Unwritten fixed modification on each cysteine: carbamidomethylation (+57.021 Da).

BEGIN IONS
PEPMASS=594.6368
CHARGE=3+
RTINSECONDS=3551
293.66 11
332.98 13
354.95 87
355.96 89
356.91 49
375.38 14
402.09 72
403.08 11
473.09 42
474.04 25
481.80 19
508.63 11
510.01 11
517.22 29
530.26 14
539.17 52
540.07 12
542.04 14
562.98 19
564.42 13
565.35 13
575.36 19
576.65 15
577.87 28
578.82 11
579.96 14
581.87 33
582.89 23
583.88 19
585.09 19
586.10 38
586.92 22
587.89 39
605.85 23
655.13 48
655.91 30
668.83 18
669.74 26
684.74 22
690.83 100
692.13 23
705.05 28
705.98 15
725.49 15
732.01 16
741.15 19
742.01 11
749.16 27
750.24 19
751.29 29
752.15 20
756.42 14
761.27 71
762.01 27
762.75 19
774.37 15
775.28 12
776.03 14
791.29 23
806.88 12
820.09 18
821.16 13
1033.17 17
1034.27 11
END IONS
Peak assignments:
m/z 402.09: y4
m/z 473.09: y5 +A
m/z 586.10: y6 +I
m/z 293.66: y6^2
m/z 749.16: y7 +Y
m/z 820.09: y8 +A
m/z 539.17: y11^2 +AN(deam)A
m/z 774.37: y15^2
m/z 705.05: b6
m/z 776.03: b7 +A
m/z 481.80: b9^2 +N(deam)A
m/z 1033.17: b10 +A
m/z 517.22: b10^2
m/z 655.13: b12^2 +YI
m/z 690.83: b13^2 +A
m/z 741.15: b14^2 +T
m/z 403.08: y4 iso1
m/z 705.98: b6 iso1
m/z 1034.27: b10 iso1
Candidates:
#1 YADELIAN(deam)AAYIATPGK, probability 95%
Molecular formula: C81H124N18O27; Monoisotopic mass: 1780.8883 Da; Mass error: +0.1 ppm; Explained intensity: 35%; Cleavages seen: 9 of 16; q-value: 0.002; Residues the ladder does not order: Y1-A2, D3-I6, N8-A9, P15-K17

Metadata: Protease: trypsin. Fragmentation type: CID. MS2 resolution: low (0.5 m/z tolerance).